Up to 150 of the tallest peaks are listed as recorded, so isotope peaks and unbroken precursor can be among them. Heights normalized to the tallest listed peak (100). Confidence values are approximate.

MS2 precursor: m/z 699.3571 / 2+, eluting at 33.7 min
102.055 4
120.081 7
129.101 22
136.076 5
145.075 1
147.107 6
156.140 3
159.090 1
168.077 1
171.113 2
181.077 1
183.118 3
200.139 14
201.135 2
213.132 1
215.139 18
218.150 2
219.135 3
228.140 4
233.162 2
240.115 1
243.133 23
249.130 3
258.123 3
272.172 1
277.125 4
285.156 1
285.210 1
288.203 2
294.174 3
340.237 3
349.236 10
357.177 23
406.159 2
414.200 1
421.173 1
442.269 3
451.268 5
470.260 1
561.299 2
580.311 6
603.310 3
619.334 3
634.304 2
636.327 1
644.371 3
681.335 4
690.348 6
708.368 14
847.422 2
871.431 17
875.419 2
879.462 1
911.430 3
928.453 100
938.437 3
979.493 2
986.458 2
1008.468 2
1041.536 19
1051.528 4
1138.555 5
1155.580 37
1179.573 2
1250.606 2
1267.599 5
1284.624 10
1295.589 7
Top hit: IENIGYQEYLR
Probability correct: 0.99
Alternative assignments: nothing close
PTMs: none; Calculated monoisotopic mass: 1396.6987 Da; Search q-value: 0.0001; Neutral mass: 1396.700 Da; Order not shown by the fragments: L10-R11
Fragment annotation:
* 288.203 = y(2) +LR
* 451.268 = y(3) +Y
* 580.311 = y(4) +E
* 708.368 = y(5) +Q
* 871.431 = y(6) +Y
* 928.453 = y(7) +G
* 1041.536 = y(8) +I
* 1155.580 = y(9) +N
* 1284.624 = y(10) +E
* 243.133 = b(2) +IE
* 357.177 = b(3) +N
* 470.260 = b(4) +I
* 690.348 = b(6) +GY
* 911.430 = y(7)-17
* 1138.555 = y(9)-17
* 1267.599 = y(10)-17
* 634.304 = y(10)-17^2
* 215.139 = a(2)
* 442.269 = a(4)
* 171.113 = internal IG
* 285.156 = internal NIG
* 414.200 = internal ENIG
* 421.173 = internal YQE
* 102.055 = Imm-E
* 136.076 = Imm-Y

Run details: Digestion protease: trypsin.